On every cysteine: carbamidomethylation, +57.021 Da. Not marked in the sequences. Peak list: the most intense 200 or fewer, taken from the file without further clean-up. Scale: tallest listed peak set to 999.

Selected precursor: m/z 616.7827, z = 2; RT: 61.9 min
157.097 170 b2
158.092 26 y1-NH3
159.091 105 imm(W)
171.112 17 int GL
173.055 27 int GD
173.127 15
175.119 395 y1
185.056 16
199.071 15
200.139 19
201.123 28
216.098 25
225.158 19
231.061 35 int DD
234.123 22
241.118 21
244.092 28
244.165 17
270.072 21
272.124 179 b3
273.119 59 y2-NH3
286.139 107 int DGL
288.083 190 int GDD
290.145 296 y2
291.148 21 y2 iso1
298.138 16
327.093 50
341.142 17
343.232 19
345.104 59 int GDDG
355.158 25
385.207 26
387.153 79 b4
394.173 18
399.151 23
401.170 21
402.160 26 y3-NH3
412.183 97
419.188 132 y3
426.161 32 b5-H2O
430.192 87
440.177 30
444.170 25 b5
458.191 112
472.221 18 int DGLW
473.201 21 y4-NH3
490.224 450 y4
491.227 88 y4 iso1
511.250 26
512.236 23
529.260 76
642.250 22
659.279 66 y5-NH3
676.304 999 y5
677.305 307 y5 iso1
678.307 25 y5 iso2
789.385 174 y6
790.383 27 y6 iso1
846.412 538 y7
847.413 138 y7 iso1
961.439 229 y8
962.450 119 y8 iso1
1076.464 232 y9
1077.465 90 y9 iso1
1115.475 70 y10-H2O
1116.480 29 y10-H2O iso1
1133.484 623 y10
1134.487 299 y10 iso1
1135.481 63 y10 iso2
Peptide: VGDDGLWAEDR
Estimated confidence: confident, 99%
Alternatives: none close
Chemical formula: C52H77N15O20 | Mass error: +3.2 ppm | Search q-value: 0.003 | Precursor neutral mass: 1231.551 Da

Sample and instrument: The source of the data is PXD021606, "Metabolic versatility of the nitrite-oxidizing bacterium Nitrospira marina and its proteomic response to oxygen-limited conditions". Sample organism: Nitrospira marina Nb-295. Conditions of this sample: strain: Nb-295; material: cells. Digestion protease: trypsin. Data acquired on Q Exactive.